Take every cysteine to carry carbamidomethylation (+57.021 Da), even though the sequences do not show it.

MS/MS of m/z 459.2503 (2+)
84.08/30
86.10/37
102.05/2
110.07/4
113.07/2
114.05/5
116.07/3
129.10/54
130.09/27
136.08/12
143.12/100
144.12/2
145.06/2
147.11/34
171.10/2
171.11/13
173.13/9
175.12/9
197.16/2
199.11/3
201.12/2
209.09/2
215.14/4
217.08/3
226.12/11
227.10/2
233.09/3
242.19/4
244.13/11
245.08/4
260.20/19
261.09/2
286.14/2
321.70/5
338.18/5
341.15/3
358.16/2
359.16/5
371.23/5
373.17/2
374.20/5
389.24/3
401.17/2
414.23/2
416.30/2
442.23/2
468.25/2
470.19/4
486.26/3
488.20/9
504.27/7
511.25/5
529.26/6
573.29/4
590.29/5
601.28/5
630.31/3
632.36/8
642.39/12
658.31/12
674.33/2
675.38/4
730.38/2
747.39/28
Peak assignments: y1 +K 147.11 | y2 +L 260.20 | y3 +E 389.24 | y4 +D 504.27 | y5 +K 632.36 | y6 +D 747.39 | y6^2 374.20 | b2 +GI 171.11 | b3 +D 286.14 | b4 +K 414.23 | b5 +D 529.26 | b6 +E 658.31 | y1-H2O 129.10 | y1-NH3 130.09 | y2-H2O 242.19 | y3-H2O 371.23 | y4-H2O 486.26 | b4-NH3^2 199.11 | b5-H2O 511.25 | a2 143.12 | a6 630.31 | int(DE-CO) 217.08 | int(DK) 244.13 | int(DE) 245.08 | int(DEL) 358.16 | int(DKD) 359.16 | int(KDE) 373.17 | int(DKDE) 488.20 | imm(K-NH3) 84.08 | imm(L/I) 86.10 | imm(E) 102.05
Rank 1: GIDKDELK, probability 70%; GDIKDELK, probability 5%; other, probability 25%
The peaks leave doubt about the order of one residue pair.
Precursor neutral mass: 916.486 Da

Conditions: Taxon: Prevotella intermedia ATCC 25611 = DSM 20706. Conditions of this sample: strain: ATCC 25611; medium: brain-heart infusion and tryptic soy broth with hemin, vitamin K and cysteine; time: 24 h growth. The digestion used trypsin. Acquired on Orbitrap Fusion Lumos.